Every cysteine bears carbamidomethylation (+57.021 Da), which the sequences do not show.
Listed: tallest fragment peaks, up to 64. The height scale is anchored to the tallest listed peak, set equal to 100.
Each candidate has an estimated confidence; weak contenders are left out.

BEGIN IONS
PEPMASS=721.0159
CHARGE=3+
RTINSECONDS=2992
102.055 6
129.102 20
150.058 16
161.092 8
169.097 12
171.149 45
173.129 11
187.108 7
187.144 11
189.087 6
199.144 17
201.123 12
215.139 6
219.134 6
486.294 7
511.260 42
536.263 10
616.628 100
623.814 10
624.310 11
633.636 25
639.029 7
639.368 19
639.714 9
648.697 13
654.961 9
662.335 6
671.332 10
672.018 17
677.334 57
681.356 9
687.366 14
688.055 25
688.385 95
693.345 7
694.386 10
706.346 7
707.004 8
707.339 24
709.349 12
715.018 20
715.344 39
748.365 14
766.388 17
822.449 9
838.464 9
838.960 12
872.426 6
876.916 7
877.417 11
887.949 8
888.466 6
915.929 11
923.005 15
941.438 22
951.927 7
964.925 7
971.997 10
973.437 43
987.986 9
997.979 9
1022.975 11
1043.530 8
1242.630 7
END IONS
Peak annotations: 102.055: Imm-E | 150.058: y1 | 171.149: a2 | 199.144: b2 | 536.263: b9(2+) | 616.628: y15(3+) | 623.814: y10(2+) | 677.334: y5 | 707.339: b12(2+) | 715.018: precursor-H2O(3+) | 715.344: precursor-NH3(3+) | 748.365: y6 | 766.388: y12(2+) | 876.916: b15-NH3(2+) | 877.417: y7 | 915.929: y15-NH3(2+) | 941.438: b16-NH3(2+) | 973.437: y8-H2O | 997.979: b17-NH3(2+) | 1022.975: y17-NH3(2+)
Best hit: VVDSNDRERVNEAREELM (0.90)
Chemical formula: C86H145N29O34S
Theoretical neutral mass: 2160.0229 Da
Mass error: +1.4 ppm
Intensity explained: 46%
Neutral mass: 2160.026 Da
Residues whose order the peaks leave open: S4-D6, R7-E8, V10-N11, R14-L17

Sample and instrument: The sample is from Homo sapiens. The sample: material: prefrontal cortex, sarkosyl-insoluble filament extract; clinical group: FTLD-TDP type C; extract: sarkosyl-insoluble, chymotrypsin digest; fraction: 1. The proteins were cleaved with chymotrypsin. Instrument: Q Exactive Plus, HCD.